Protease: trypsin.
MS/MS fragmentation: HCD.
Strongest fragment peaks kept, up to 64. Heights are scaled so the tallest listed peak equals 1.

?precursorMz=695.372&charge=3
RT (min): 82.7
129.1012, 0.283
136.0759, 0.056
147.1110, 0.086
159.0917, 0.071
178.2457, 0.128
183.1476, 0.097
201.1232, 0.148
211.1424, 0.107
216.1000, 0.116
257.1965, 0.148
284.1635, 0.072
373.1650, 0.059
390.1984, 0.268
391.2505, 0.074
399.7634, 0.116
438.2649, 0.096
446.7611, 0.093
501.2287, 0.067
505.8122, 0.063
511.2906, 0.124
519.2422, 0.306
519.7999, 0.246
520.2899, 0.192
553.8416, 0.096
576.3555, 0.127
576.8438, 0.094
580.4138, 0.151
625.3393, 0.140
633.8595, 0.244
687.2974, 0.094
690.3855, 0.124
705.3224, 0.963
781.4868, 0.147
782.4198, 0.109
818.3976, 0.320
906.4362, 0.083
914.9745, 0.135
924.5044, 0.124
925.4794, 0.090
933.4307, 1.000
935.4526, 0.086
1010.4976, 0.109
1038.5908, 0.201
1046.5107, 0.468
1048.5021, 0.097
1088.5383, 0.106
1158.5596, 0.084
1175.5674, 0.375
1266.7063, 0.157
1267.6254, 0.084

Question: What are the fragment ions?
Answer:
129.1012 b2(2+)
147.1110 y1
159.0917 Imm-W
183.1476 internal PI-28
211.1424 internal PI
257.1965 b2
373.1650 y3-17
390.1984 y3
391.2505 b7(2+)
446.7611 b8-17(2+)
501.2287 y4-18
511.2906 b9-17(2+)
519.2422 y4
519.7999 b9(2+)
580.4138 b5
625.3393 b11-17(2+)
633.8595 b11(2+)
687.2974 y5-18
690.3855 b12(2+)
705.3224 y5
781.4868 b7
818.3976 y6
933.4307 y7
1038.5908 b9
1046.5107 y8
1175.5674 y9
1266.7063 b11

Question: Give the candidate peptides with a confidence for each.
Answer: KKPILNSQELDIWENEK
Estimated confidence: almost certain